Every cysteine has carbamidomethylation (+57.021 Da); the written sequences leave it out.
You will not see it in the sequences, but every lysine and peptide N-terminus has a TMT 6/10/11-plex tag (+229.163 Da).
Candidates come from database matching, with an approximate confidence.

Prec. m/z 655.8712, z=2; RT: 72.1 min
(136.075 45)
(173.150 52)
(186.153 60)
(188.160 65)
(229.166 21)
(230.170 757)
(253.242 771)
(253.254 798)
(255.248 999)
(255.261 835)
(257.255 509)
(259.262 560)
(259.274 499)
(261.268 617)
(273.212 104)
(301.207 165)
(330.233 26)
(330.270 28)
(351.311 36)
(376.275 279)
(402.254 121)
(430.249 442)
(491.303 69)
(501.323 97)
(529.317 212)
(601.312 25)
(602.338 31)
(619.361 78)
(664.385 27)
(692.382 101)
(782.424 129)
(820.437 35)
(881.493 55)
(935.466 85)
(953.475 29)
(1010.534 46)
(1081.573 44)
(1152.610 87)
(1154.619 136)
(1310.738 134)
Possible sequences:
1) AEVYQDK (99%)
Modifications: only the fixed ones
Formula: C53[13C]8H97N11[15N]2O18
Monoisotopic mass: 1309.7284 Da
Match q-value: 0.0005
Protein match: Hypoxia up-regulated protein 1 (MGAL_10B092176B, A0A8B6D5X1)
Neutral mass: 1309.728 Da
Matched peaks:
136.075	immonium Y
230.170	tag ion
273.212	a1
301.207	b1
376.275	y1
402.254	a2
430.249	b2
491.303	y2
501.323	a3
529.317	b3
602.338	y3-17
619.361	y3
664.385	a4
692.382	b4
782.424	y4
820.437	b5
881.493	y5
935.466	b6
1010.534	y6
1310.738	parent

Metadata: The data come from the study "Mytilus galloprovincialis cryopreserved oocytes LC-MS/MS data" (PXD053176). Species of origin: Mytilus galloprovincialis. Sample conditions: material: oocytes; multiplexed conditions: seawater control, DMSO 1.5 M, ethylene glycol 1.5 M, each cryoprotectant with flash freezing or monitored slow freezing; fraction: 3. Proteolysis was carried out with trypsin. Source instrument: LTQ Orbitrap Elite.